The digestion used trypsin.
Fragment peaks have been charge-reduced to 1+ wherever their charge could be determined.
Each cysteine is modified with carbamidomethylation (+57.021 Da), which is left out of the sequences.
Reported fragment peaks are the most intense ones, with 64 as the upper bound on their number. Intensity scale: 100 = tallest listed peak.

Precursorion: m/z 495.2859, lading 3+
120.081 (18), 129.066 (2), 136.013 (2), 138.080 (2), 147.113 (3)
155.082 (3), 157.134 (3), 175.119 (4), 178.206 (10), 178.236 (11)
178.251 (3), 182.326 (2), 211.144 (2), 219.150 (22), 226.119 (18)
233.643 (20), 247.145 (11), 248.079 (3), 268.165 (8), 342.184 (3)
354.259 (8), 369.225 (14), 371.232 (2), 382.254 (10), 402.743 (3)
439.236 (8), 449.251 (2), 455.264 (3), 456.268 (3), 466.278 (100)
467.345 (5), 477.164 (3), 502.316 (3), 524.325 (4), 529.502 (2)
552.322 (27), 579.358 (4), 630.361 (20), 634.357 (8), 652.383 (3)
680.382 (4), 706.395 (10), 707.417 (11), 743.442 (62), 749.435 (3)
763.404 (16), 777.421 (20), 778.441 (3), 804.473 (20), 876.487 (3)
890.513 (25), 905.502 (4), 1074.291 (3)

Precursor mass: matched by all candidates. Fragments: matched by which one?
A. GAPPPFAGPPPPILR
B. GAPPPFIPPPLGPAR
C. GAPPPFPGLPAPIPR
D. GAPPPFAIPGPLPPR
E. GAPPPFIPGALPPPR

Selected: E, GAPPPFIPGALPPPR. Counting the matched b and y ions gives 3 for A, 8 for B, 3 for C, 6 for D and 13 for E.

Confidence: 99%
Peak labels:
mz,ion
175.12,y1
369.23,y3
466.28,y4
233.64,y4^2+
579.36,y5
707.42,y7
804.47,y8
402.74,y8^2+
129.07,b2
226.12,b3
680.38,b7
777.42,b8
905.50,b10
449.25,y4-NH3
652.38,a7
749.44,a8
155.08,internal-PG
211.14,internal-IP
268.17,internal-IPG
342.18,internal-PPF
439.24,internal-PPPF
455.26,internal-PPFI
552.32,internal-PPPFI
120.08,immonium F